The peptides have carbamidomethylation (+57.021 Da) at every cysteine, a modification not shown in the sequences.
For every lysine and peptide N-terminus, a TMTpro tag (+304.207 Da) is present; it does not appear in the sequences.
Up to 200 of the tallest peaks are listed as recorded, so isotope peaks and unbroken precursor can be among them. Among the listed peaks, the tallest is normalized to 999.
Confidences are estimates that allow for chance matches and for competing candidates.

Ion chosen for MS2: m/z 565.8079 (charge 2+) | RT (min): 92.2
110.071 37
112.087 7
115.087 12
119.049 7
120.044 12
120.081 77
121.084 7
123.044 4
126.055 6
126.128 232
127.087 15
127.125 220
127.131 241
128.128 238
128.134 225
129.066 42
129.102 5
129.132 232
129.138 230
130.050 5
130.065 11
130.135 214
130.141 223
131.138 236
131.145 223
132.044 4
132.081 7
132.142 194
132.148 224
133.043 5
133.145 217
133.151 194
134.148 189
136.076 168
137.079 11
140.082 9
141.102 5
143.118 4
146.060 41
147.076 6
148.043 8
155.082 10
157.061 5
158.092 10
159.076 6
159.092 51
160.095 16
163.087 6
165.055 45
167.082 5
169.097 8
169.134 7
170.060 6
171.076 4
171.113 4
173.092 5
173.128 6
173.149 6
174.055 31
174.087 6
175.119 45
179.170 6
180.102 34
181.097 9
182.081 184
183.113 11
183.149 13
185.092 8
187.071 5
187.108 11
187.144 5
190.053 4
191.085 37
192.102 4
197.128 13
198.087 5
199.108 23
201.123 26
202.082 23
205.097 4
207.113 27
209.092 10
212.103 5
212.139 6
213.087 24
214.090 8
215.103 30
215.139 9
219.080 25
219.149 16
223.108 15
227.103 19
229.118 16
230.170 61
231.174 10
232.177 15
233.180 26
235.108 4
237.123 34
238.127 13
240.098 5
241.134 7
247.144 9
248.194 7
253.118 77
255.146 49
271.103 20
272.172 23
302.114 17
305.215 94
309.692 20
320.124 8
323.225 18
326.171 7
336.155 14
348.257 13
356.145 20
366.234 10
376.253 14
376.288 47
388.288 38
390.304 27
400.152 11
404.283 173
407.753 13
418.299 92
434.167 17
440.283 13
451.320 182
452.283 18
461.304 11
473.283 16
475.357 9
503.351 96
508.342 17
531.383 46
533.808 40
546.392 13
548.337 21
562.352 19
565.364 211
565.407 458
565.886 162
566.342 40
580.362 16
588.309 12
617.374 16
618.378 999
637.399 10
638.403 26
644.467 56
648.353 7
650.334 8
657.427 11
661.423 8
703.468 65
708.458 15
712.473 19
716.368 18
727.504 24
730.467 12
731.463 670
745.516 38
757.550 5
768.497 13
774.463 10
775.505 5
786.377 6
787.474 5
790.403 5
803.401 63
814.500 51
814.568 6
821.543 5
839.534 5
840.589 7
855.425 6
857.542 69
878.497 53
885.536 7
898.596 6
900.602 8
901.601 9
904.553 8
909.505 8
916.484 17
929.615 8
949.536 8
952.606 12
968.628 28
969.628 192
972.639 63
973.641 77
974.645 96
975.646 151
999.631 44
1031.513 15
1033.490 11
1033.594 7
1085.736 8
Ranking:
  VVDLM(ox)AY, 99%
Mods: oxidation on M5; Matched intensity: 62%; Backbone bonds with an ion: 6 of 6; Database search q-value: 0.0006; Observed mass: 1129.601 Da; Residues whose order the peaks leave open: none
Fragment annotation:
126.128: reporter ion
127.125: reporter ion
127.131: reporter ion
128.128: reporter ion
128.134: reporter ion
129.132: reporter ion
129.138: reporter ion
130.135: reporter ion
130.141: reporter ion
131.138: reporter ion
131.145: reporter ion
132.142: reporter ion
132.148: reporter ion
133.145: reporter ion
133.151: reporter ion
134.148: reporter ion
136.076: imm. Y
137.079: imm. Y isotope
182.081: y1+
187.108: VD-CO internal
191.085: M(ox)A-CO internal
201.123: DL-CO internal
215.103: VD internal
219.080: M(ox)A internal
229.118: DL internal
235.108: y2-H2O+
253.118: y2+
305.215: cleaved tag
336.155: y3-CH4SO+
376.288: a1+
400.152: y3+
404.283: b1+
475.357: a2+
503.351: b2+
533.808: p-CH4SO++
618.378: b3+
703.468: a4+
731.463: b4+
814.500: b5-CH4SO+
878.497: b5+
885.536: b6-CH4SO+
949.536: b6+

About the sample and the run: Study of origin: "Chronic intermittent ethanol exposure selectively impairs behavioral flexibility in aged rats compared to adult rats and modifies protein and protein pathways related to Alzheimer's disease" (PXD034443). Sample from Rattus norvegicus. Sample conditions: material: hippocampus; time: young adult (8 weeks old at start); tmt mix: ethanol gavage and water gavage rats; fraction: 3. Cleaved with trypsin. Measurements were performed with Q Exactive HF as the instrument.